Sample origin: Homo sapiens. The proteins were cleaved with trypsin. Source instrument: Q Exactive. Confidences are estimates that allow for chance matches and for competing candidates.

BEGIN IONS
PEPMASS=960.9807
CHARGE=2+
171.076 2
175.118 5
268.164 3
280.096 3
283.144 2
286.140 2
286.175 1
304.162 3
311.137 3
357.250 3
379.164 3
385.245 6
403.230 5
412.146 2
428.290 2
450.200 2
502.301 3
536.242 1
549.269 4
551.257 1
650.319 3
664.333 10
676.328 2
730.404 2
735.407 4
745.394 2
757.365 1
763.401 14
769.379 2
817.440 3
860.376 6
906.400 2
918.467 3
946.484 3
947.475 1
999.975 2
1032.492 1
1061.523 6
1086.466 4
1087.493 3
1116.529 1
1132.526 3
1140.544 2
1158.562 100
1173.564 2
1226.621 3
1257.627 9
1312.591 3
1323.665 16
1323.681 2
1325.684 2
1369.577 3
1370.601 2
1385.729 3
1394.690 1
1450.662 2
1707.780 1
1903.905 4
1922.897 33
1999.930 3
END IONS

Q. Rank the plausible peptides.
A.
- ITAVC[Trioxidation]KVPDESEVVVER: 90%

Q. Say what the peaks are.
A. 175.118 y1, 268.164 b3-H2O, 280.096 int(C[Trioxidation]K), 286.175 b3, 304.162 y2, 357.250 a4, 379.164 int(VC[Trioxidation]K), 385.245 b4, 403.230 y3, 450.200 int(AVC[Trioxidation]K), 502.301 y4, 536.242 b5, 664.333 b6, 730.404 y6, 735.407 a7, 745.394 b7-H2O, 763.401 b7, 817.440 y7, 946.484 y8, 1061.523 y9, 1087.493 b10-NH3, 1140.544 y10-H2O, 1158.562 y10, 1257.627 y11, 1385.729 y12

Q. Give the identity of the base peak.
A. The ion y10 accounts for m/z 1158.562: the last 10 residues (PDESEVVVER), charge 1+.

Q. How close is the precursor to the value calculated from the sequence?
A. The theoretical m/z is 960.9828, which gives an error of -2.2 ppm.

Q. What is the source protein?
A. Protein-glutamine gamma-glutamyltransferase E (TGM3, Q08188), residues 572 to 588.

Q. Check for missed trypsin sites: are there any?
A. 1, C-terminal to K6.